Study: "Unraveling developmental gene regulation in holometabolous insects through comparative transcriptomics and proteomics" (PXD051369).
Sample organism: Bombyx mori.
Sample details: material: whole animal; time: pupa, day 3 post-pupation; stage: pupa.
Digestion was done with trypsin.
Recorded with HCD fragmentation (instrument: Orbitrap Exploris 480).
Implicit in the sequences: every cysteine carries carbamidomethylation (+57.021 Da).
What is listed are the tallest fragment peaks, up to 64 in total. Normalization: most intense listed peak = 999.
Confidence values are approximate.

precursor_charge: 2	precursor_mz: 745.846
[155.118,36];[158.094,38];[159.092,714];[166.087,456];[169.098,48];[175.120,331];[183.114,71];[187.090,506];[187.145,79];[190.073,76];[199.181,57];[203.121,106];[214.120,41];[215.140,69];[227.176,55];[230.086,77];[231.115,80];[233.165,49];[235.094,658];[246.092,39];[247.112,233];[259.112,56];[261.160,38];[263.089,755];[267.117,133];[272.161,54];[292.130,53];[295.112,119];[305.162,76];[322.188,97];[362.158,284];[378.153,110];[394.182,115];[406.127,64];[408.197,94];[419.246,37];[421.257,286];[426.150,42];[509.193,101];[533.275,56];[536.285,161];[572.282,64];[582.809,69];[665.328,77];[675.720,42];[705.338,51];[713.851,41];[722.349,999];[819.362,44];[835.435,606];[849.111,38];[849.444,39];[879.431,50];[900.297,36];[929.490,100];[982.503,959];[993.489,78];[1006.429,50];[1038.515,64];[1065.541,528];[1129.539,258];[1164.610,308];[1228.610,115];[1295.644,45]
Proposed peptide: MMVM(ox)FLGEDVFR
Confidence: 0.99
Alternatives: nothing close
Chemical formula: C66H103N15O18S3 | Theoretical neutral mass: 1489.6768 Da | Share of listed intensity explained: 70% | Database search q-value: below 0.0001 | Source protein: Aminopeptidase (101745887, I3VR83) | Protein positions: 438-449 | Species: Bombyx mori
Fragment annotation: y1-NH3 158.094, y1 175.120, internal MV-CO 203.121, internal MV 231.115, internal FL-CO 233.165, a2 235.094, internal VM(ox) 247.112, internal FL 261.160, b2 263.089, internal M(ox)F-CO 267.117, internal M(ox)F 295.112, y2-NH3 305.162, y2 322.188, b3 362.158, internal MVM(ox) 378.153, internal VM(ox)F 394.182, internal M(ox)FL 408.197, y3 421.257, b4 509.193, y4 536.285, y5 665.328, prec-CH4SO^2 713.851, y6 722.349, y7 835.435, y8 982.503, y9-CH4SO 1065.541, y9 1129.539, y10-CH4SO 1164.610, y10 1228.610, y11-CH4SO 1295.644